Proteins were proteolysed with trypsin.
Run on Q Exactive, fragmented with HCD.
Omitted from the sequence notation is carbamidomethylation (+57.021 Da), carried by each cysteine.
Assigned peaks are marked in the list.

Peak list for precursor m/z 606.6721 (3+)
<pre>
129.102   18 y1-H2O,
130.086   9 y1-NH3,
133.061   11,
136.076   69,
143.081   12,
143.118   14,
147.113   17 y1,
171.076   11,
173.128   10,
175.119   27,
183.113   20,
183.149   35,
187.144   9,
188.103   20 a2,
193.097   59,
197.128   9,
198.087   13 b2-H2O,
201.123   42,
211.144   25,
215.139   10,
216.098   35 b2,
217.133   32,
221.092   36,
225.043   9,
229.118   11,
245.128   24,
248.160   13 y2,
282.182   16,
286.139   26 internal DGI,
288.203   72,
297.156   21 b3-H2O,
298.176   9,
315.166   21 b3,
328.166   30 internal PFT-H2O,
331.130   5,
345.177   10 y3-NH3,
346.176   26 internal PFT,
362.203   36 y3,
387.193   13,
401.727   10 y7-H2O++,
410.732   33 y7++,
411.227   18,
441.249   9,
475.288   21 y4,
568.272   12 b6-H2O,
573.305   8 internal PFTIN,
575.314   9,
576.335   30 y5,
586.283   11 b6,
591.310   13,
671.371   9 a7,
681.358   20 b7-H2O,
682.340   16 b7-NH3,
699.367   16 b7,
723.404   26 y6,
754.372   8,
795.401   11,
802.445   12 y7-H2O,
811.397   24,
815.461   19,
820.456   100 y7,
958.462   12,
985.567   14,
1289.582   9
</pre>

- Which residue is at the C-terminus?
  Lysine, K.

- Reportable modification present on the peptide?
  None.

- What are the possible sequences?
  NTVVDGILSVPFTINTK - secure, 99%

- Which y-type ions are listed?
  y1, y2, y3, y4, y5, y6 and y7.